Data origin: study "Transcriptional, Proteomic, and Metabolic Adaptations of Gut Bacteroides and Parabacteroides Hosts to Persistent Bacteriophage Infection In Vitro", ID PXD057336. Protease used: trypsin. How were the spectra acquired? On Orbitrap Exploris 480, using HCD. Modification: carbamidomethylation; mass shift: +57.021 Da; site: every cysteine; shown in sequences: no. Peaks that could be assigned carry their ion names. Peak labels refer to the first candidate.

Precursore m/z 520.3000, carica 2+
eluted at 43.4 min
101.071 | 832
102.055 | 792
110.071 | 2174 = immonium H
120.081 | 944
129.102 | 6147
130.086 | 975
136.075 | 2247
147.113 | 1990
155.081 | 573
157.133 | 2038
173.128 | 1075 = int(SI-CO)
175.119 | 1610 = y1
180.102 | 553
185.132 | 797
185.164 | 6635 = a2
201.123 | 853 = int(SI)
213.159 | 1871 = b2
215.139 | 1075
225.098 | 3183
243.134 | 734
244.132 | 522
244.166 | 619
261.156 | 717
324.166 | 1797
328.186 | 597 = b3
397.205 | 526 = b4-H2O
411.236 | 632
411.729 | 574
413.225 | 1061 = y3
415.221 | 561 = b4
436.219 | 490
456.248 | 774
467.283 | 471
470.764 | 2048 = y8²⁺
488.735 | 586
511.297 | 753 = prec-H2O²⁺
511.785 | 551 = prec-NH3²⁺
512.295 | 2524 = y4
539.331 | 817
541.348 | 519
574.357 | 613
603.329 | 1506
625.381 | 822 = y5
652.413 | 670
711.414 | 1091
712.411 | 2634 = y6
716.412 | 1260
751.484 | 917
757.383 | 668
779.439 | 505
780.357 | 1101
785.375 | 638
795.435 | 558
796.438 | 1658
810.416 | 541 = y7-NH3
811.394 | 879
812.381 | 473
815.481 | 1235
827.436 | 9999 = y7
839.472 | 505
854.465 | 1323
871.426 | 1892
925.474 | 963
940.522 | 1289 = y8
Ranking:
- VIDSIVTHR (prob. 0.90)
- VLDSIVTHR (prob. 0.10)
Modified residues: none
Molecular formula: C45H78N14O14
Precursor mass error: +3.1 ppm
Cleavages seen: 7 of 8
Observed mass: 1038.585 Da